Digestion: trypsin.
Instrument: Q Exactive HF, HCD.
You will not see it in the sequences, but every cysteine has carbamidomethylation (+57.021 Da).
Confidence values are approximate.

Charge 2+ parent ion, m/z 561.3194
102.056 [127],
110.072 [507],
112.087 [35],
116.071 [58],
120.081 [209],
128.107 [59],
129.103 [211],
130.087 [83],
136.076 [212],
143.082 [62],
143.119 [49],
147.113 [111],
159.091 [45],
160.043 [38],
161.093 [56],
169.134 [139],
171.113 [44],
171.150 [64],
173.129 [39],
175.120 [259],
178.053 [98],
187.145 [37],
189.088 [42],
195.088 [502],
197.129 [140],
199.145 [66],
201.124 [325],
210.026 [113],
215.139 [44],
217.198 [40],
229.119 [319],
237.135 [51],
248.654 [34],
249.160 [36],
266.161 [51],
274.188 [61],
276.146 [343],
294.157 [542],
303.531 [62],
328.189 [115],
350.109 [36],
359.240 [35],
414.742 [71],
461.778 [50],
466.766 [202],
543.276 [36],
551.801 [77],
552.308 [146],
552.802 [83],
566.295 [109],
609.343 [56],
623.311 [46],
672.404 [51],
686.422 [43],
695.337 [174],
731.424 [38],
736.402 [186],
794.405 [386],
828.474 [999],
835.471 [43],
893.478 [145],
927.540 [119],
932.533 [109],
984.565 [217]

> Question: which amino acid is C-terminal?
Arginine [R].

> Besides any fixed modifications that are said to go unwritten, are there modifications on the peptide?
No, none to report.

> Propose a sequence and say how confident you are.
#1 HGVPWTVLGR: high

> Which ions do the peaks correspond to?
110.072 = imm. H, 112.087 = imm. R-NH3, 143.119 = internal-LG-CO, 159.091 = imm. W, 169.134 = internal-VP-CO, 171.113 = internal-LG, 173.129 = internal-TV-CO, 175.120 = y1, 195.088 = b2, 197.129 = internal-VP, 201.124 = internal-TV, 266.161 = a3, 276.146 = b3-H2O, 294.157 = b3, 414.742 = y7 2+, 552.308 = precursor-H2O 2+, 552.802 = precursor-NH3 2+, 731.424 = y6, 828.474 = y7, 927.540 = y8, 984.565 = y9

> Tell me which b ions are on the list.
b2 and b3.

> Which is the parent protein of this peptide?
UDP-N-acetylenolpyruvoylglucosamine reductase (murB, A0ABT6TL69, Cohnella hashimotonis), residues 56 to 65.